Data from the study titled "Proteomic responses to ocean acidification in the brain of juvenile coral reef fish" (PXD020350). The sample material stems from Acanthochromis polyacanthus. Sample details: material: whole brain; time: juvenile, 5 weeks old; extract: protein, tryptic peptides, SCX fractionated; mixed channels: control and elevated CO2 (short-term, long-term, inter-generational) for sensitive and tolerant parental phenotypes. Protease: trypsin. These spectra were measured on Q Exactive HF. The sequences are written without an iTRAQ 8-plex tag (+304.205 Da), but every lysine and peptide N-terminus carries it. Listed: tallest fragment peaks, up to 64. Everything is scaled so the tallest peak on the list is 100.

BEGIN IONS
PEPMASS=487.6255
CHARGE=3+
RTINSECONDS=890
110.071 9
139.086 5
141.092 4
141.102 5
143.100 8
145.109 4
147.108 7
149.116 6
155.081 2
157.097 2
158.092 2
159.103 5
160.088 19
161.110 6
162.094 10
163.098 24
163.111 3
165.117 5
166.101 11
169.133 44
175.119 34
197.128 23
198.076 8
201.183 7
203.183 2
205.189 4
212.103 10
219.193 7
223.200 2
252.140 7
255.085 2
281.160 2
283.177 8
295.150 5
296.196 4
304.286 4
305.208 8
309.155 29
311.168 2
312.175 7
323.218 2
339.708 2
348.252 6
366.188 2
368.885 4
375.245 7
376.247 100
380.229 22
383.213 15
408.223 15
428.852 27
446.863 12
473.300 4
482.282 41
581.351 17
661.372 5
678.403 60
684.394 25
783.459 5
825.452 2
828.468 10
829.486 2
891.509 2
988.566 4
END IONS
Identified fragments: 110.07: imm(H), 155.08: PG internal, 157.10: GV internal, 158.09: y1-NH3, 169.13: VP-CO internal, 175.12: y1, 197.13: VP internal, 212.10: PGG internal, 295.15: y2-NH3, 296.20: VPV internal, 305.21: intact tag, 309.16: PPGG internal, 311.17: PGGV internal, 312.18: y2, 339.71: y6^2, 348.25: a1, 366.19: y3-NH3, 376.25: b1, 383.21: y3, 408.22: PPGGV internal, 473.30: b2, 482.28: y4, 581.35: y5, 661.37: y6-NH3, 678.40: y6, 684.39: b5, 783.46: b6, 891.51: y9, 988.57: y10
Rank 1: APPGGVPVVAHR, probability 0.99
Modifications: only the fixed ones
Calculated mass: 1459.8566 Da
Matched intensity: 65%
Bonds covered: 10 of 11
Source protein: Glycerophosphodiester phosphodiesterase 1 (A0A3Q1FGG6)
Residues: 60-71
Order not shown by the fragments: none